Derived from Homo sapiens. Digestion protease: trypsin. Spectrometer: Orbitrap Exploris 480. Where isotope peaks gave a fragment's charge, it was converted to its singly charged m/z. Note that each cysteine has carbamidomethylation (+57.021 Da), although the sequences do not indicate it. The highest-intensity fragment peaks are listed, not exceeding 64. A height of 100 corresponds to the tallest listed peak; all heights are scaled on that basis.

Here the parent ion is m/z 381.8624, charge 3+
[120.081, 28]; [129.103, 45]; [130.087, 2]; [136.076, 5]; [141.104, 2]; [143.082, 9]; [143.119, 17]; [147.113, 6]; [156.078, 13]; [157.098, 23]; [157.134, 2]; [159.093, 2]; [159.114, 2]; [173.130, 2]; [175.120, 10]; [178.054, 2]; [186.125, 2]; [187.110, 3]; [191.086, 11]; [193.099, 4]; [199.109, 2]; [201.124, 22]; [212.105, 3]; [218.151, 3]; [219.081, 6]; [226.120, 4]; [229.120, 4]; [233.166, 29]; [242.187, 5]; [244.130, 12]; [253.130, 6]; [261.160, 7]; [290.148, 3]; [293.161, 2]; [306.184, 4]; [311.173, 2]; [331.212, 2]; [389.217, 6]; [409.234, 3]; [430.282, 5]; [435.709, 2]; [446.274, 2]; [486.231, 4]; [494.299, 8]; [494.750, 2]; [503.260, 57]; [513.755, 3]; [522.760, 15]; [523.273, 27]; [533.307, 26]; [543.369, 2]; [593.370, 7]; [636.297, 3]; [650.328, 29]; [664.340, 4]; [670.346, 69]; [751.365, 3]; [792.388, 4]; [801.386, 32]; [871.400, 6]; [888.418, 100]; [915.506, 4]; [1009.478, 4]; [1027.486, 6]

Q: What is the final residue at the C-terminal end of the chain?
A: H = histidine.

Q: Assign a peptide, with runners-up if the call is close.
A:
- VGVSMFNRPH [secure]

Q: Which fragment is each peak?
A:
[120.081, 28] immonium F; [129.103, 45] a2; [130.087, 2] n/a; [136.076, 5] n/a; [141.104, 2] n/a; [143.082, 9] n/a; [143.119, 17] n/a; [147.113, 6] n/a; [156.078, 13] y1; [157.098, 23] b2; [157.134, 2] n/a; [159.093, 2] n/a; [159.114, 2] int VS-CO; [173.130, 2] n/a; [175.120, 10] n/a; [178.054, 2] n/a; [186.125, 2] n/a; [187.110, 3] int VS; [191.086, 11] int SM-CO; [193.099, 4] n/a; [199.109, 2] n/a; [201.124, 22] n/a; [212.105, 3] n/a; [218.151, 3] n/a; [219.081, 6] int SM; [226.120, 4] int GVS-H2O; [229.120, 4] n/a; [233.166, 29] n/a; [242.187, 5] n/a; [244.130, 12] int GVS; [253.130, 6] y2; [261.160, 7] n/a; [290.148, 3] n/a; [293.161, 2] n/a; [306.184, 4] n/a; [311.173, 2] n/a; [331.212, 2] n/a; [389.217, 6] n/a; [409.234, 3] y3; [430.282, 5] n/a; [435.709, 2] y7-H2O²⁺; [446.274, 2] n/a; [486.231, 4] n/a; [494.299, 8] n/a; [494.750, 2] n/a; [503.260, 57] n/a; [513.755, 3] y9-H2O²⁺; [522.760, 15] y9²⁺; [523.273, 27] y4; [533.307, 26] n/a; [543.369, 2] n/a; [593.370, 7] n/a; [636.297, 3] n/a; [650.328, 29] n/a; [664.340, 4] n/a; [670.346, 69] y5; [751.365, 3] n/a; [792.388, 4] n/a; [801.386, 32] y6; [871.400, 6] y7-NH3; [888.418, 100] y7; [915.506, 4] n/a; [1009.478, 4] n/a; [1027.486, 6] y9-NH3

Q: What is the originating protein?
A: Transmembrane protein 14C (TMEM14C, Q9P0S9), residues 103 to 112.

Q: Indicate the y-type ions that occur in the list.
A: y1, y2, y3, y4, y5, y6, y7 and y9.

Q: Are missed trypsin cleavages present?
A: None.